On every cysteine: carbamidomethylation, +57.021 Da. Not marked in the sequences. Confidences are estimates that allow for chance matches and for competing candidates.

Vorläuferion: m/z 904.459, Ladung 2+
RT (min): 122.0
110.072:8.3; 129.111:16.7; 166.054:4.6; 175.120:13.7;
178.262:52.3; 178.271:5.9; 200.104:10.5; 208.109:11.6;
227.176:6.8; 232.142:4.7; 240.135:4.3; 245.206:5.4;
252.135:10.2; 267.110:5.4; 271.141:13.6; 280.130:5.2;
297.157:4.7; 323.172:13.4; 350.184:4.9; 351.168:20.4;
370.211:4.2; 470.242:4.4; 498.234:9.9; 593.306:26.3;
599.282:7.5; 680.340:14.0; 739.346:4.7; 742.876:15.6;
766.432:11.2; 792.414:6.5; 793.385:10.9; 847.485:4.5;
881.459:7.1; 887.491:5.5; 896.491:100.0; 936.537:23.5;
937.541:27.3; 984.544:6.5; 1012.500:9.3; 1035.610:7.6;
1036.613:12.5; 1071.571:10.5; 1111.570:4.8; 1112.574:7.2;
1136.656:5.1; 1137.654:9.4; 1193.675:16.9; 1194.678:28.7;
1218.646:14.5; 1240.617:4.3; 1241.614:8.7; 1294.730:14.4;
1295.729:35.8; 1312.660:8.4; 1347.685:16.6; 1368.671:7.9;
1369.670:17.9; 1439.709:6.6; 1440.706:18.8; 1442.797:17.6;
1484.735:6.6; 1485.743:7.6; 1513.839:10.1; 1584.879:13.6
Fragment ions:
y1: 175.120
y6: 680.340
b2: 200.104
b3: 271.141
b4: 370.211
b14: 1312.660
Peptide: AQAVAGAEVMTVPSSFSR 0.85; or none of these 0.15
PTMs: none; Intensity explained: 8%; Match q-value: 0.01; Protein: Amidohydrolase protein (RHE_CH03761, Q2K3S6); Species: Rhizobium etli; Order not fixed by the main ion series: A1-Q2, A5-V12, P13-S14, S15-S17

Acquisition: In terms of species, the sample is from Rhizobium etli CFN 42. Sample details: strain: CFN42; material: bacteroids from root nodules; setting: symbiosis with Phaseolus vulgaris; time: 18 days post-inoculation. The protease used was trypsin. Precursors were fragmented using HCD; instrument: LTQ.